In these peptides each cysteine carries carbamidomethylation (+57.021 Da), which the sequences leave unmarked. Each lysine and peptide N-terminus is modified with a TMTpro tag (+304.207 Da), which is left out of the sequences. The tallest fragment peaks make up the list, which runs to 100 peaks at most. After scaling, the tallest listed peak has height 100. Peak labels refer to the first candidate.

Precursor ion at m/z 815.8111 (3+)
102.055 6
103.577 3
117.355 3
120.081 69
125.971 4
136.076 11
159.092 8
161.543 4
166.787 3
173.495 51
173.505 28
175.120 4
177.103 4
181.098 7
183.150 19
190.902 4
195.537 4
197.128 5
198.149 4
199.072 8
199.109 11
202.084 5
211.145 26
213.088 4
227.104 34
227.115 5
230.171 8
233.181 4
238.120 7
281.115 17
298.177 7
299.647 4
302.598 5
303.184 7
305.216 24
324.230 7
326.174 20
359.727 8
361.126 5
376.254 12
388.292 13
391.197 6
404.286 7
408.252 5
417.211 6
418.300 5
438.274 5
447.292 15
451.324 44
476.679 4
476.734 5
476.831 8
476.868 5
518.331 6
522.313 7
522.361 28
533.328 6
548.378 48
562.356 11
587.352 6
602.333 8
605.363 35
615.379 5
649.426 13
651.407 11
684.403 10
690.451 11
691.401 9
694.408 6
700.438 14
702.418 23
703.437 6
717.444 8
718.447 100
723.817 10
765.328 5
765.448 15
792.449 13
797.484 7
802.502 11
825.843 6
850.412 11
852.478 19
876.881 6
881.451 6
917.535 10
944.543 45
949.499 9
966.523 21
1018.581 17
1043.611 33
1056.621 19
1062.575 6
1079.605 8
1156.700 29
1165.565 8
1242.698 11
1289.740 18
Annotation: 451.32 y1, 522.36 y2, 651.41 y3, 765.45 y4, 852.48 y5, 966.52 y6, 1079.61 y7, 1289.74 y9, 404.29 b1, 518.33 b2, 605.36 b3, 718.45 b4, 944.54 b6, 1043.61 b7, 1156.70 b8, 949.50 y6-NH3, 1062.58 y7-NH3, 587.35 b3-H2O, 700.44 b4-H2O, 797.48 b5-H2O, 690.45 a4, 298.18 int SLP, 324.23 int LPI, 326.17 int PEV, 438.27 int PILN, 102.06 imm(E), 305.22 whole tag
Match: VNSLPEVLPILNSNEAK (0.99)
Theoretical neutral mass: 2444.4136 Da
Mass error: -0.9 ppm
Share of listed intensity explained: 41%
Bond coverage: 14 of 16
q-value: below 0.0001
Neutral mass: 2444.411 Da
Residues whose order the peaks leave open: P5-E6, P9-I10

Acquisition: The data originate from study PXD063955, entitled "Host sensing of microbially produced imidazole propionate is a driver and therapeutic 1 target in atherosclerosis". The sample originates from Mus musculus. Proteins were cut into peptides with trypsin. Acquired on Orbitrap Fusion with HCD.